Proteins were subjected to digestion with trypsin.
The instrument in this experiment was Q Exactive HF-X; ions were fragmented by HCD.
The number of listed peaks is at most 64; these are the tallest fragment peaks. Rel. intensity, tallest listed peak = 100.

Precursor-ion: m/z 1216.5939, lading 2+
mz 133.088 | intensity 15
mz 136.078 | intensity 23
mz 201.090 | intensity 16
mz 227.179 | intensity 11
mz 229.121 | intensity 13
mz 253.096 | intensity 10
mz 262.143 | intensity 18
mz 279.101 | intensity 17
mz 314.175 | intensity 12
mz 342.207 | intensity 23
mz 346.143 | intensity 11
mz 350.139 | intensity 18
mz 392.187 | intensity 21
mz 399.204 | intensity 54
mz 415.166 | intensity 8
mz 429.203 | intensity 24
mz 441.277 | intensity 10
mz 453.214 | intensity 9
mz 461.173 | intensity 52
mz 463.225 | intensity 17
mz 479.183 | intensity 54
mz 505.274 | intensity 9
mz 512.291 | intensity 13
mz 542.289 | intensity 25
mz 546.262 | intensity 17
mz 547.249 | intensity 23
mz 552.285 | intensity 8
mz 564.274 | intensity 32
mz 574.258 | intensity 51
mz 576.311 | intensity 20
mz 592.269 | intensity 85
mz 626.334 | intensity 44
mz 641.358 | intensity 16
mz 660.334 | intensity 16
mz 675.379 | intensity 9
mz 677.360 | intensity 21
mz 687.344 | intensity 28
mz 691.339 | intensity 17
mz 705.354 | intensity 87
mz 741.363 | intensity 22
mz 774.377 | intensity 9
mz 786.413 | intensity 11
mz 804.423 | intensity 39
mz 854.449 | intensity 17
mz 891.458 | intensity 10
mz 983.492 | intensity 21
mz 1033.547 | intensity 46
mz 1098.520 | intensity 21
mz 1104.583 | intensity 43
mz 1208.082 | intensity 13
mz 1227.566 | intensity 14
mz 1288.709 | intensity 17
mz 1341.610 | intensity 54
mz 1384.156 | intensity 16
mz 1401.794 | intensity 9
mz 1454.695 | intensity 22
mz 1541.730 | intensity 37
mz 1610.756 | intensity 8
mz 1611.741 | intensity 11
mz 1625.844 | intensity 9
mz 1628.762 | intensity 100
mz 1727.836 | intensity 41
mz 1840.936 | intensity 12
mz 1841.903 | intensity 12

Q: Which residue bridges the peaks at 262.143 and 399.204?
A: The gap is 137.061, which matches histidine (H), residue mass 137.059.

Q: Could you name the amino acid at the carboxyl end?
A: Lysine, symbol K.

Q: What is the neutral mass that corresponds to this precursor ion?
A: The m/z less the proton mass (1.00728), all multiplied by 2, is 2431.173 Da.

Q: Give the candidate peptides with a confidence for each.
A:
1. EAYDLLVSSINEDELDNIHDK (confidence 99%)

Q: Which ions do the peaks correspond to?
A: imm. Y 136.078 | b2 201.090 | int. LL 227.179 | int. DL 229.121 | int. HD 253.096 | y2 262.143 | int. YD 279.101 | int. DLL 342.207 | b3-H2O 346.143 | int. AYD 350.139 | int. YDL 392.187 | y3 399.204 | int. DLLV 441.277 | b4-H2O 461.173 | int. AYDL 463.225 | b4 479.183 | int. YDLL 505.274 | y4 512.291 | a5 564.274 | b5-H2O 574.258 | b5 592.269 | y5 626.334 | a6 677.360 | b6-H2O 687.344 | b6 705.354 | y6 741.363 | b7-H2O 786.413 | b7 804.423 | y7 854.449 | b8 891.458 | y8 983.492 | y9 1098.520 | p-NH3++ 1208.082 | y10 1227.566 | y11 1341.610 | y12 1454.695 | y13 1541.730 | y14-H2O 1610.756 | y14-NH3 1611.741 | y14 1628.762 | y15 1727.836

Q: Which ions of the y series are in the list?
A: y2, y3, y4, y5, y6, y7, y8, y9, y10, y11, y12, y13, y14 and y15.